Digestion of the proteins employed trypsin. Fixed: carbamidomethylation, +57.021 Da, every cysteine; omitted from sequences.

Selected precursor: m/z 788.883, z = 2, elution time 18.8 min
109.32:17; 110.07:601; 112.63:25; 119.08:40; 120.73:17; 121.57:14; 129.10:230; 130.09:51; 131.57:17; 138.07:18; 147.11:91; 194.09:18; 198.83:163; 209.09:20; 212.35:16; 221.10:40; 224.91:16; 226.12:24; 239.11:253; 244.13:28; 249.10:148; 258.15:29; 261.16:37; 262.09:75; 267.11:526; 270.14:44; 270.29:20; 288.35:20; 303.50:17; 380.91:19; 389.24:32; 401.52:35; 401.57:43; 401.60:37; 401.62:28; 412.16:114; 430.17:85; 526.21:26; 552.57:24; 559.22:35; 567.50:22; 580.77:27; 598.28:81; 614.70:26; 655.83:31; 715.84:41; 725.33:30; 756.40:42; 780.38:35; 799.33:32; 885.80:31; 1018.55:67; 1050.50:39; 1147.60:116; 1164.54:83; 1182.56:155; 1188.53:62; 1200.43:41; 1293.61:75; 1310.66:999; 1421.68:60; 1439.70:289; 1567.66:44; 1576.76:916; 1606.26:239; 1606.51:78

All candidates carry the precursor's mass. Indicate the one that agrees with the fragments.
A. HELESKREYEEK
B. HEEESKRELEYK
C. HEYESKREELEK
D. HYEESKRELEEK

Answer: C, HEYESKREELEK.

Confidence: very high
Fragment matches:
y1: 147.11
y3: 389.24
y8: 1018.55
y9: 1147.60
y10: 1310.66
y10(2+): 655.83
y11: 1439.70
b2: 267.11
b3: 430.17
b4: 559.22
b9: 1188.53
b11(2+): 715.84
y1-18: 129.10
y1-17: 130.09
y2-18: 258.15
y11-18: 1421.68
b2-18: 249.10
b3-18: 412.16
a2: 239.11
p-17(2+): 780.38
p: 1576.76
immonium H: 110.07